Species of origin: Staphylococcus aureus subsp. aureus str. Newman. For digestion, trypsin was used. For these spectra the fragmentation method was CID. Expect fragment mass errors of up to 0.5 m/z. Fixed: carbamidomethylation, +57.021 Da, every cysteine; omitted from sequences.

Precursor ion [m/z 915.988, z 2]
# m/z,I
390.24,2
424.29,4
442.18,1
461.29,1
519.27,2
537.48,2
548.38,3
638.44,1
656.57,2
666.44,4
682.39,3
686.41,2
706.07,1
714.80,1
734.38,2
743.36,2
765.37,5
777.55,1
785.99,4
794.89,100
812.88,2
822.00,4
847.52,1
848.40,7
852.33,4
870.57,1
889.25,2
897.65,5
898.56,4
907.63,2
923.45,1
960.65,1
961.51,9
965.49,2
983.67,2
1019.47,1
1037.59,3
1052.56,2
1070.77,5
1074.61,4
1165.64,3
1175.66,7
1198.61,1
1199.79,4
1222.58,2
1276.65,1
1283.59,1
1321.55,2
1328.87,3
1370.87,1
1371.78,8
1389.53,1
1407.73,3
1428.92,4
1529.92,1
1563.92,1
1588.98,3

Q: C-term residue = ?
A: Residue: lysine (K).

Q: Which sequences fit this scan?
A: EIPYEEYLQEIGVLK[Label:13C(6)15N(2)]
Estimated confidence: high
Other candidates: none close

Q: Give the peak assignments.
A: 424.29 = y4, 537.48 = y5, 666.44 = y6, 785.99 = y13-H2O++, 794.89 = y13++, 1037.59 = b8, 1070.77 = y9, 1165.64 = b9, 1199.79 = y10, 1328.87 = y11, 1407.73 = b11, 1588.98 = y13

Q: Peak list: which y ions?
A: y4, y5, y6, y9, y10, y11 and y13.

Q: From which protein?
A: ABC transporter ATP-binding protein (NWMN_1303, A0A0H3KCP0), residues 519 to 533.